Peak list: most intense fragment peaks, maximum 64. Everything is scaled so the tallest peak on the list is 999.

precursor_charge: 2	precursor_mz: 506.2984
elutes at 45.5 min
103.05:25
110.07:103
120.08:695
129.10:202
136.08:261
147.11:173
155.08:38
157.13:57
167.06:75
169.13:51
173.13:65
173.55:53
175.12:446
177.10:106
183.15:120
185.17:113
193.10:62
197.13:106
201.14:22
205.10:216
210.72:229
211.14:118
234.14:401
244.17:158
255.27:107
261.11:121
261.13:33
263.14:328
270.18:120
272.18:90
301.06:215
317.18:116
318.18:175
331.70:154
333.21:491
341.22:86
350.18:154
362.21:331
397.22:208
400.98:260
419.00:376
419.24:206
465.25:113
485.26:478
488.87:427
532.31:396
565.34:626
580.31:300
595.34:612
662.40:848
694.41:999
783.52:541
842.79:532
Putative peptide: FGLVYVVSK [confident, 99%]
Mods: none | Formula: C50H78N10O12 | Calculated mass: 1010.5801 Da | Matched intensity: 38% | Cleavages seen: 7 of 8 | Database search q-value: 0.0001 | Organism: Chlamydomonas reinhardtii
Fragment annotation:
mz,ion
120.08,Imm-F
129.10,y(1)-H2O+
136.08,Imm-Y
147.11,y(1)+
177.10,a(2)+
205.10,b(2)+
234.14,y(2)+
270.18,internal-GLV
318.18,b(3)+
333.21,y(3)+
362.21,internal-VYV
580.31,b(5)+
595.34,y(5)+
694.41,y(6)+

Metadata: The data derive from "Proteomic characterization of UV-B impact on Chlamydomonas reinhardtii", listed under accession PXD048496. Organism of origin: Chlamydomonas reinhardtii. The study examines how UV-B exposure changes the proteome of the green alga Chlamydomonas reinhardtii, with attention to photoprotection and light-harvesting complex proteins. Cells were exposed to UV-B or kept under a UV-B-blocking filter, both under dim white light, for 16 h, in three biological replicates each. The sample: material: cells, membrane-enriched pellet; treatment: control (UV-B blocked); time: 16 h; medium: High Salt Medium. Digestion of the proteins employed trypsin. Which instrument? Q Exactive HF.